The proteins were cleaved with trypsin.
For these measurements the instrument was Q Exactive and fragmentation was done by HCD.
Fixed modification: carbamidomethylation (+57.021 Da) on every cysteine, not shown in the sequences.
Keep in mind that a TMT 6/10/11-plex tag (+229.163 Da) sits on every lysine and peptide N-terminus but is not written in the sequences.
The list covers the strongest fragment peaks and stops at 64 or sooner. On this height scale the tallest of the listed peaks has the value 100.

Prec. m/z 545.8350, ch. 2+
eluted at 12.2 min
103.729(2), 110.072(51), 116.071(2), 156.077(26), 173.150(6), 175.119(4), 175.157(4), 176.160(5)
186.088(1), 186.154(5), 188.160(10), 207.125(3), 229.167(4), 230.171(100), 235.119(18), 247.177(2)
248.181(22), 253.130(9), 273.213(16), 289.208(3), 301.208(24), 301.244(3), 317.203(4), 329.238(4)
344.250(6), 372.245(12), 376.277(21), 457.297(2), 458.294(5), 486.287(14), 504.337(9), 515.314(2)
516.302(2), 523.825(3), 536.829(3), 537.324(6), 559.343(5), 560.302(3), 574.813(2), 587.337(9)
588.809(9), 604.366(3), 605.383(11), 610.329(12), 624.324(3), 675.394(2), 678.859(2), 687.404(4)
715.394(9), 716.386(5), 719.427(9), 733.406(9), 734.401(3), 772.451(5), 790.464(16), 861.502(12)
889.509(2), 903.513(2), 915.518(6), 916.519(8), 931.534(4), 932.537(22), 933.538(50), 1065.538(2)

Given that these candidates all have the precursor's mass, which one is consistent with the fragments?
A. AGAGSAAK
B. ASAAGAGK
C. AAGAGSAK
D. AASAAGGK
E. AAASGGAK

It's E: AAASGGAK. Count the b and y ions that match: 6 for A, 6 for B, 6 for C, 6 for D and 8 for E.

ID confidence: highly likely, 90%
Ion assignments: 376.277 (y1 +K), 504.337 (y3 +GA), 719.427 (y6 +ASG), 790.464 (y7 +A), 301.208 (b1 +A), 372.245 (b2 +A), 587.337 (b5 +ASG), 715.394 (b7 +GA), 772.451 (y7-H2O), 273.213 (a1), 344.250 (a2), 559.343 (a5), 687.404 (a7), 536.829 (p-H2O++), 537.324 (p-NH3++), 186.088 (internal GGA), 230.171 (tag ion)